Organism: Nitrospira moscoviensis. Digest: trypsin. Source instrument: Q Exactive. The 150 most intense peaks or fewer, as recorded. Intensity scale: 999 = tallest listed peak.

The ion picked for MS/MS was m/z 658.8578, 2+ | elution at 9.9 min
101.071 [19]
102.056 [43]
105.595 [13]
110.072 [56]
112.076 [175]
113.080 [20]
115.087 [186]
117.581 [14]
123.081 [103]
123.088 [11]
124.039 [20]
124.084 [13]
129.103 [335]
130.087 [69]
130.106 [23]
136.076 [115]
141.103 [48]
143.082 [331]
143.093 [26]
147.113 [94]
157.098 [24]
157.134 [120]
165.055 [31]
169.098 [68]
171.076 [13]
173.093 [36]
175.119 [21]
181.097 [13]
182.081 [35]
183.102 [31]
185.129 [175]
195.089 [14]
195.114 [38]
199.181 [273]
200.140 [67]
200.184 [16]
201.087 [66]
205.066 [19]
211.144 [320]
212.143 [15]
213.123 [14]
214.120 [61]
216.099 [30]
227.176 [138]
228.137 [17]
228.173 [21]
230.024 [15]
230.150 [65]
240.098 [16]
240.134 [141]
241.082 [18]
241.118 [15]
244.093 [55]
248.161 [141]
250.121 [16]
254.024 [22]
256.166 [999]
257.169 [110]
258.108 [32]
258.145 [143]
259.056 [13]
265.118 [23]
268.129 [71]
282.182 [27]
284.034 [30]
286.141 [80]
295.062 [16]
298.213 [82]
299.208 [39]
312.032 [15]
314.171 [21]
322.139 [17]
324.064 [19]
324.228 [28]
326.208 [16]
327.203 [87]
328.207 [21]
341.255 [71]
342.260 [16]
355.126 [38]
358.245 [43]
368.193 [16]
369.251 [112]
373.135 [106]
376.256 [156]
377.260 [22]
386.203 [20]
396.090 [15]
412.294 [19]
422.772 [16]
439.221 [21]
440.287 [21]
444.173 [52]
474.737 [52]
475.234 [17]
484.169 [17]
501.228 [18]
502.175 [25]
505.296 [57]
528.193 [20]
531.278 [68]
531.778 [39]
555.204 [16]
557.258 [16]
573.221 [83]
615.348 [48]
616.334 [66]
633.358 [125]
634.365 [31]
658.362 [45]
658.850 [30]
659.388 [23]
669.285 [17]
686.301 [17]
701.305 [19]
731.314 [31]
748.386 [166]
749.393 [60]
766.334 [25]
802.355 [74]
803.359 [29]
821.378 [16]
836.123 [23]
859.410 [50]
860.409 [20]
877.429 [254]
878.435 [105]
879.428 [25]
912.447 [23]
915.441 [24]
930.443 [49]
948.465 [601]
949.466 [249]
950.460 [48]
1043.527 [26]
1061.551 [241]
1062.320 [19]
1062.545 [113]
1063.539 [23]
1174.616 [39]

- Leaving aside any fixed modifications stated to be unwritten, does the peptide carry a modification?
  None to report.

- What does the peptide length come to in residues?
  Residues: 12.

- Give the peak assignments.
  y1 +K: 147.113
y2 +T: 248.161
y3 +K: 376.256
y4 +E: 505.296
y5 +Q: 633.358
y6 +D: 748.386
y7 +E: 877.429
y7^2+: 439.221
y8 +A: 948.465
y8^2+: 474.737
y9 +L: 1061.551
y9^2+: 531.278
b2 +AA: 143.082
b3 +L: 256.166
b4 +L: 369.251
b5 +A: 440.287
y1-H2O: 129.103
y1-NH3: 130.087
y2-H2O: 230.150
y3-H2O: 358.245
y5-H2O: 615.348
y5-NH3: 616.334
y7-H2O: 859.410
a2: 115.087
a3: 228.173
a4: 341.255
a5: 412.294
int(AL-CO): 157.134
int(AE-CO): 173.093
int(AL): 185.129
int(LL-CO): 199.181
int(AE): 201.087
int(DQ-CO): 216.099
int(LL): 227.176
int(QE-H2O): 240.098
int(EK-H2O): 240.134
int(DQ): 244.093
int(QE): 258.108
int(EK): 258.145
int(ALL): 298.213
int(LAE): 314.171
int(EDQ-H2O): 355.126
int(QEK-H2O): 368.193
int(EDQ): 373.135
int(QEK): 386.203
int(AEDQ): 444.173
int(DQEK): 501.228
int(EDQE): 502.175
immonium Q: 101.071
immonium E: 102.056
y1-H2O isotope: 130.106
int(LL-CO) isotope: 200.184
b3 isotope: 257.169
a4 isotope: 342.260
y3 isotope: 377.260
y9^2+ isotope: 531.778
y5 isotope: 634.365
y6 isotope: 749.393
y7-H2O isotope: 860.409
y7 isotope: 878.435
y8 isotope: 949.466
y9 isotope: 1062.545
y9 2nd isotope: 1063.539

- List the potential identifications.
  AALLAEDQEKTK 99%

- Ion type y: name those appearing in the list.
  y1, y2, y3, y4, y5, y6, y7, y8 and y9.

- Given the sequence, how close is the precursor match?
  By calculation the m/z is 658.8564, which means an error of +2.1 ppm.